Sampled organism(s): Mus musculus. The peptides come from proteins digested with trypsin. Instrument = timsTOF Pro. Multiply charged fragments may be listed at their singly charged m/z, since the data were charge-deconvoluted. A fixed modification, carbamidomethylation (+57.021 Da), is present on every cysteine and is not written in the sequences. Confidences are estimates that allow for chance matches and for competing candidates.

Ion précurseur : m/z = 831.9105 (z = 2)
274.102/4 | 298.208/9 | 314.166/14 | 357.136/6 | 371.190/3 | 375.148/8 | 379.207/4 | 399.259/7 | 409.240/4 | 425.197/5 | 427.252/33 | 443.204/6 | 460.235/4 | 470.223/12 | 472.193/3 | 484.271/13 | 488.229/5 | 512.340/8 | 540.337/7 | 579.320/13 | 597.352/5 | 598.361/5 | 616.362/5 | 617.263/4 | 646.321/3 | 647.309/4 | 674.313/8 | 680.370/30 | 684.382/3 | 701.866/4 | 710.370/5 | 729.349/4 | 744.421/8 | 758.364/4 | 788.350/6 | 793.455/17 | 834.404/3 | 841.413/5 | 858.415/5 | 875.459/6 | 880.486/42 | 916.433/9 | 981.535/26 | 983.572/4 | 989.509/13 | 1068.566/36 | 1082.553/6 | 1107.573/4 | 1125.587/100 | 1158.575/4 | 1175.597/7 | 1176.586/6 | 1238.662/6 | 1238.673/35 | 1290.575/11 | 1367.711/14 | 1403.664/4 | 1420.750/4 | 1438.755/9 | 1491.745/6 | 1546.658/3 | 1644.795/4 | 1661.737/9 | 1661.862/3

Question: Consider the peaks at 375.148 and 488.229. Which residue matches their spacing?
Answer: Here the gap is 113.081, a match for leucine or isoleucine (L/I) with its residue mass of 113.084.

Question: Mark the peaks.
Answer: 274.10 [b3]; 357.14 [b4-H2O]; 375.15 [b4]; 460.24 [a5]; 470.22 [b5-H2O]; 488.23 [b5]; 598.36 [y5-H2O]; 616.36 [y5]; 674.31 [b6]; 744.42 [y6]; 788.35 [b7]; 875.46 [y7]; 989.51 [y8]; 1158.58 [y9-NH3]; 1175.60 [y9]; 1290.58 [b11]; 1403.66 [b12]

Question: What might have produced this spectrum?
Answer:
1. SADTLWNMQKDLQL, probability 0.99

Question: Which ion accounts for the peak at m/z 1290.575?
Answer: m/z 1290.575 = b11; the first 11 residues (SADTLWNMQKD), charge 1+.

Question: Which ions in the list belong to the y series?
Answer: y5, y6, y7, y8 and y9.

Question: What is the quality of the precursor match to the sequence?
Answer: The error is -1.1 ppm relative to the theoretical m/z of 831.9114.

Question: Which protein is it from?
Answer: L-lactate dehydrogenase C chain (Ldhc, P00342), residues 319 to 332.